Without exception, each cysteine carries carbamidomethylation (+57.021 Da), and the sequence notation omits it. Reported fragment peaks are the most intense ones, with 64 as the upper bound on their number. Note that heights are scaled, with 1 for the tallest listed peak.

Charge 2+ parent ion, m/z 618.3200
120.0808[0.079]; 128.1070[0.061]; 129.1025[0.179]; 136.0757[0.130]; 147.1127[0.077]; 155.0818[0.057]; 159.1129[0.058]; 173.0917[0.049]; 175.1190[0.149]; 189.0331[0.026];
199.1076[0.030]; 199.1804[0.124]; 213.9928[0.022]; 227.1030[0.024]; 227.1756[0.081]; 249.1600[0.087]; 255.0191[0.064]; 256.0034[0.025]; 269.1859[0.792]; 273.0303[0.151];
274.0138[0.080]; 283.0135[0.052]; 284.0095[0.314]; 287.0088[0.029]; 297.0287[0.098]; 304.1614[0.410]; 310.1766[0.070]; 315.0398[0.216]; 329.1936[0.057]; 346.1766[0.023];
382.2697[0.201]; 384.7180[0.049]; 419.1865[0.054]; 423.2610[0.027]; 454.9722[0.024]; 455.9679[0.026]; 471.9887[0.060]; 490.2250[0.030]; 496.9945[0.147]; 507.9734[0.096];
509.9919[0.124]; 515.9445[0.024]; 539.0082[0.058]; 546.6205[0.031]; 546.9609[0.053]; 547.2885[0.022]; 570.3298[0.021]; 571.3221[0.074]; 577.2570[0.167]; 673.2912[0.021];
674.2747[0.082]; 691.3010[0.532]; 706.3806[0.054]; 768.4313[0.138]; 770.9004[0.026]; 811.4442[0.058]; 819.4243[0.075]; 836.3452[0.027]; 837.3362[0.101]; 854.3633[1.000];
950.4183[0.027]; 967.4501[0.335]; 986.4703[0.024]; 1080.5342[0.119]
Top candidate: (ac)-ILLYNSADER [high]
Molecular formula: C54H86N14O19; Theoretical neutral mass: 1234.6194 Da; Mass error: +4.9 ppm; Matched intensity: 59%; Backbone bonds with an ion: 9 of 9; Source protein: Neuronal acetylcholine receptor subunit alpha-7 (CHRNA7, P36544); Residues: 112-121; Species: Homo sapiens; Precursor neutral mass: 1234.625 Da; Residues the ladder does not order: none
Ion assignments: 854.36 (y7), 269.19 (b2), 691.30 (y6), 304.16 (y2), 967.45 (y8), 382.27 (b3), 577.26 (y5), 175.12 (y1), 136.08 (Y immonium), 199.18 (internal LL-28), 1080.53 (y9), 837.34 (y7-17), 674.27 (y6-17), 227.18 (internal LL), 128.11 (a1), 419.19 (y3), 490.23 (y4), 836.35 (y7-18), 950.42 (y8-17), 673.29 (y6-18)

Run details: Species of origin: Homo sapiens. Dissociation method: HCD.